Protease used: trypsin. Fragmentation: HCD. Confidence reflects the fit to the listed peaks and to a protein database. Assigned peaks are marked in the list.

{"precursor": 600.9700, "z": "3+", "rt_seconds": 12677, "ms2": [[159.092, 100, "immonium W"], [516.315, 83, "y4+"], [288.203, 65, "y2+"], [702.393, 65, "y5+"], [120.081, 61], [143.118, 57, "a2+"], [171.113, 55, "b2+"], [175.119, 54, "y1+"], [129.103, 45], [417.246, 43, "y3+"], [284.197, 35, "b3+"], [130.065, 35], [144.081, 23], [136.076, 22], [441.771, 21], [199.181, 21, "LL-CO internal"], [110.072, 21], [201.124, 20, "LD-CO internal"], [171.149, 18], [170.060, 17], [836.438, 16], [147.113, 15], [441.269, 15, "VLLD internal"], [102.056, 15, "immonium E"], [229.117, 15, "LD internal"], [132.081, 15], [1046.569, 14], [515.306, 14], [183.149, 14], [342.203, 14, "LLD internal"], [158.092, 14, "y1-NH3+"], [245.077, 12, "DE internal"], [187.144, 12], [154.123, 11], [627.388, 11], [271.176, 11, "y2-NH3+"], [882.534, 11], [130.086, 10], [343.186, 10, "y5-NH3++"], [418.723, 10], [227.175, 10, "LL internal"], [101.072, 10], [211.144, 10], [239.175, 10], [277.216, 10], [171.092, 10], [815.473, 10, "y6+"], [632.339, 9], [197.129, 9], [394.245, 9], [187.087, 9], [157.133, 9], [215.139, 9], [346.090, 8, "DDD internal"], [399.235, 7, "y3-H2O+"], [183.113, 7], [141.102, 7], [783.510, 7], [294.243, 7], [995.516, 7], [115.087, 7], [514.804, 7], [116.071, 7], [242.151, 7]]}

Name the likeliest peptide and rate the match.
AVLLDEDDDLWVELR [99%]

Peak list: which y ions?
y1, y2, y3, y4, y5 and y6.

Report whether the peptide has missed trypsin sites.
No site was missed.